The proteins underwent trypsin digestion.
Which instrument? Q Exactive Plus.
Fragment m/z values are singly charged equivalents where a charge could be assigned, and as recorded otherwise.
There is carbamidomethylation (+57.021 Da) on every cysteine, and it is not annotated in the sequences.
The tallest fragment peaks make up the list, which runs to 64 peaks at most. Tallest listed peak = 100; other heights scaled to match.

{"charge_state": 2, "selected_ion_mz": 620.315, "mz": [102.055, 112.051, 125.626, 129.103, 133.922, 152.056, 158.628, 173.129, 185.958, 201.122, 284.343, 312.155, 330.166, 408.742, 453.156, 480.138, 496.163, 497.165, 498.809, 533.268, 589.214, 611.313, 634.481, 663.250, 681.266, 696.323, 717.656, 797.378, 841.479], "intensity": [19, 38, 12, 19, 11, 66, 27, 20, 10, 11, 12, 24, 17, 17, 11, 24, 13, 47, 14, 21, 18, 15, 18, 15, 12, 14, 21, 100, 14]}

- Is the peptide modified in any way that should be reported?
  None to report.

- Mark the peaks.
  797.378 [y7] | 312.155 [b3-H2O] | 533.268 [y5] | 173.129 [a2] | 102.055 [E immonium] | 129.103 [y1-H2O] | 330.166 [b3] | 611.313 [p-H2O(2+)] | 201.122 [b2]

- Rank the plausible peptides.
  1) LSEITYSQNGK - very high, 99%

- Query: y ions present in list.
  y5 and y7.

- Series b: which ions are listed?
  b2 and b3.

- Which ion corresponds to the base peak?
  Peak at m/z 797.378, assigned y7: the last 7 residues (TYSQNGK), charge 1+.